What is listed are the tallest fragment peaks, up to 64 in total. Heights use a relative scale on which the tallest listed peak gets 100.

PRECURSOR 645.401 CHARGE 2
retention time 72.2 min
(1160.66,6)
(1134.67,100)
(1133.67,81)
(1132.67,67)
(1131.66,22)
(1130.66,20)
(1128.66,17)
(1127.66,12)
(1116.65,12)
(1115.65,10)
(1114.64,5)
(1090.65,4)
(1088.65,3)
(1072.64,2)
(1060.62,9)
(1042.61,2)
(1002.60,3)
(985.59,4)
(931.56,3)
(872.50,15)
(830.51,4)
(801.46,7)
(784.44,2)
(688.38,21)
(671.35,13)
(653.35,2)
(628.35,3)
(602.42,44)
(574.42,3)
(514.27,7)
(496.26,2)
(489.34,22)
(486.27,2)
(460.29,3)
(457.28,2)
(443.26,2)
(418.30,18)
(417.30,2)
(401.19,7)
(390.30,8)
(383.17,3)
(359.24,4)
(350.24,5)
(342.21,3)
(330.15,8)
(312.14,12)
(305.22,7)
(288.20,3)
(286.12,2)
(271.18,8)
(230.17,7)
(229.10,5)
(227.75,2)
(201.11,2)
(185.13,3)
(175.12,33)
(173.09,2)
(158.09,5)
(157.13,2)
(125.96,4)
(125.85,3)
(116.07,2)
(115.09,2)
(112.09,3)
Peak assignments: 602.42: b3 | 175.12: y1 | 489.34: b2 | 688.38: y6 | 418.30: b1 | 872.50: y8 | 671.35: y6-NH3 | 312.14: internal-PMT-H2O | 390.30: a1 | 330.15: internal-PMT | 271.18: y2-NH3 | 401.19: internal-PMTA | 305.22: cleaved tag | 514.27: internal-PMTAL | 801.46: y7 | 158.09: y1-NH3 | 830.51: b5 | 359.24: y3 | 112.09: immonium R-NH3 | 342.21: y3-NH3 | 574.42: a3 | 1002.60: b7 | 288.20: y2 | 931.56: b6 | 460.29: y4 | 784.44: y7-NH3 | 443.26: y4-NH3
Possible sequences:
  (+304.21)-LALPMTALR | 0.99
Modifications: a TMTpro tag on the N-terminus; Formula: C52[13C]7H105N13[15N]2O14S; Cleavages seen: 7 of 8; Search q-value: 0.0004; Protein match: Leucine-rich repeat transmembrane protein FLRT3 (FLRT3, Q9NZU0); Precursor neutral mass: 1288.787 Da

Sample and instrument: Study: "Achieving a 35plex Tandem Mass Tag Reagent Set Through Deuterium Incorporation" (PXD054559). Organism: Homo sapiens. Enzyme used for proteolysis: trypsin. Fragmentation | HCD.